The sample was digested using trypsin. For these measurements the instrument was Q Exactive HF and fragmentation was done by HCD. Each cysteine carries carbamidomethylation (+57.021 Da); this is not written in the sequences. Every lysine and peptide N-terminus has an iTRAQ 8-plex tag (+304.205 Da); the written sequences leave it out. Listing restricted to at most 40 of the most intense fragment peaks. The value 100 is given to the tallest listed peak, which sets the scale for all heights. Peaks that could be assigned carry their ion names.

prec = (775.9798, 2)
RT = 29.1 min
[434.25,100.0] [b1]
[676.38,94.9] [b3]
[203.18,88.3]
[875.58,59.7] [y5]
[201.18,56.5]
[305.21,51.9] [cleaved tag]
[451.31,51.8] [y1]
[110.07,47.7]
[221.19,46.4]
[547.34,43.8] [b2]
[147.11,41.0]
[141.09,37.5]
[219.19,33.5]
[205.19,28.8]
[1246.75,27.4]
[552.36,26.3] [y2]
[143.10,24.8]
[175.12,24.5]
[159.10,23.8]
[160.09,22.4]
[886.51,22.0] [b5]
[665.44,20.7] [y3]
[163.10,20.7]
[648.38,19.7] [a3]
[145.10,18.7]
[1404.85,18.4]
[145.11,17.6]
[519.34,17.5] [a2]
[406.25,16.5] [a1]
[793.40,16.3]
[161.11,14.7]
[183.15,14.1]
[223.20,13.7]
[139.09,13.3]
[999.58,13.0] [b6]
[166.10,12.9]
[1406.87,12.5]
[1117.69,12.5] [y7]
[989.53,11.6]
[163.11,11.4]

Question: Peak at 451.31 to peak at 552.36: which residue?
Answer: Gap: 101.05 | Match: threonine (T) | Residue mass: 101.05

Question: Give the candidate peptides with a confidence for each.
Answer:
1. ELEPILTK 99%